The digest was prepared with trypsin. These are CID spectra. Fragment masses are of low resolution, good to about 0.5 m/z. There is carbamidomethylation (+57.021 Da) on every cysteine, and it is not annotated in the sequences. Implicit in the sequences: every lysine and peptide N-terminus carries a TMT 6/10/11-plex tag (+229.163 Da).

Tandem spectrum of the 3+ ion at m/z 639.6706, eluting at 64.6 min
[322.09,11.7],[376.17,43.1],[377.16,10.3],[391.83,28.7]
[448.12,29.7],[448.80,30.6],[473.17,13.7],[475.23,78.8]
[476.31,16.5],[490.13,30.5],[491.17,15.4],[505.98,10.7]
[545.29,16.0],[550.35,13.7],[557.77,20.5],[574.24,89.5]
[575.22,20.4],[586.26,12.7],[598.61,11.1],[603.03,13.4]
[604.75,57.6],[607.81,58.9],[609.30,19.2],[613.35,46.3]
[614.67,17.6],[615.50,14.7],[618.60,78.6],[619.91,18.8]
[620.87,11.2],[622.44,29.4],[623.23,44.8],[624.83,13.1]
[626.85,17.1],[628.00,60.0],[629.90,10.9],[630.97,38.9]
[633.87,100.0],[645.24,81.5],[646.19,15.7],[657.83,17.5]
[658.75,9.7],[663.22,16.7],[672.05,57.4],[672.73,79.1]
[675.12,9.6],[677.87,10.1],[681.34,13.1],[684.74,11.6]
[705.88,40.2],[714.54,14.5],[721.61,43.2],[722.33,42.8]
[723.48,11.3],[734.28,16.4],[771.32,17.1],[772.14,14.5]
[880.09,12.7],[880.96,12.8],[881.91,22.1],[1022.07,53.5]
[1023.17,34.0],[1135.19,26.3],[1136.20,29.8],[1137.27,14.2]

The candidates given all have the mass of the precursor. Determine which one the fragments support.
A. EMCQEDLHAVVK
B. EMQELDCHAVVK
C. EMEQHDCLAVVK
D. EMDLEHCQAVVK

Choice A (EMCQEDLHAVVK). How many b and y ions match? 15 for A, 13 for B, 10 for C and 9 for D.

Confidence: 0.99
Peak assignments:
376.17 → y1
377.16 → y1 iso1
391.83 → y5²⁺
448.12 → y6²⁺
475.23 → y2
476.31 → y2 iso1
490.13 → b2
505.98 → y7²⁺
574.24 → y3
575.22 → y3 iso1
633.87 → prec-H2O³⁺
645.24 → y4
646.19 → y4 iso1
663.22 → b9-H2O²⁺
672.73 → b9²⁺
714.54 → y10²⁺
721.61 → b10²⁺